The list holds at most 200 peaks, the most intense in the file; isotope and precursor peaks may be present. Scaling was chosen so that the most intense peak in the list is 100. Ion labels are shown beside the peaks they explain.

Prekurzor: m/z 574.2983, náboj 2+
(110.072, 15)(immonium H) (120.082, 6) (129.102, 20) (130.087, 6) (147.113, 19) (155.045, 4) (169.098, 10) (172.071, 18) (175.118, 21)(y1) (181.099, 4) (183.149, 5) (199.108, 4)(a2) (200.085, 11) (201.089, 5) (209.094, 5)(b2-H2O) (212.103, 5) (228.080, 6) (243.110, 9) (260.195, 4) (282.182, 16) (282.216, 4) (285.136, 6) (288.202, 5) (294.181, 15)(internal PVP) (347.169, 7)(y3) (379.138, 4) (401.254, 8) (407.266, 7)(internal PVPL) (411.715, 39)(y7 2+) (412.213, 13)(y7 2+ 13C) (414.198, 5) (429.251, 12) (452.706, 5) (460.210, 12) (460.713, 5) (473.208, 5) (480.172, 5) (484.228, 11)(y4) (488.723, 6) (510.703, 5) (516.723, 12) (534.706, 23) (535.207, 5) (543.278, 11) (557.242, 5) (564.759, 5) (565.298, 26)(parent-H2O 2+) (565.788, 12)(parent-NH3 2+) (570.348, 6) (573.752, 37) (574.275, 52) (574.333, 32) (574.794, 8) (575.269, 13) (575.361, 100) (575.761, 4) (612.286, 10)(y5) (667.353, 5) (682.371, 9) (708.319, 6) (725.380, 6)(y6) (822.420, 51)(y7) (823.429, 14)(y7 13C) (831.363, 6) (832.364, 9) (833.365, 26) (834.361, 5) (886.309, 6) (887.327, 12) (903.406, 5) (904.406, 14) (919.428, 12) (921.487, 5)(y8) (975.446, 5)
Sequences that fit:
1) EPVPLQHGDR [confident, 99%]
Formula: C49H78N16O16; Theoretical neutral mass: 1146.5782 Da; Cleavages seen: 7 of 9; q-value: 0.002; Source protein: Deubiquitinating protein VCPIP1 (Vcpip1, Q8CF97); Organism: Rattus norvegicus; Precursor neutral mass: 1146.582 Da; Order not shown by the fragments: E1-P2, G8-D9

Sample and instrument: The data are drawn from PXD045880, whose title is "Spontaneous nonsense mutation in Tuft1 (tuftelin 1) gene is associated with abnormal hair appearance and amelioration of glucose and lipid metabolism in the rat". Sample source (organism): Rattus norvegicus. Sample conditions: strain: BXH6 recombinant inbred; material: liver; genotype: Tuft1 nonsense mutant. The peptides result from digestion with trypsin. Instrument: Orbitrap Exploris 480, HCD.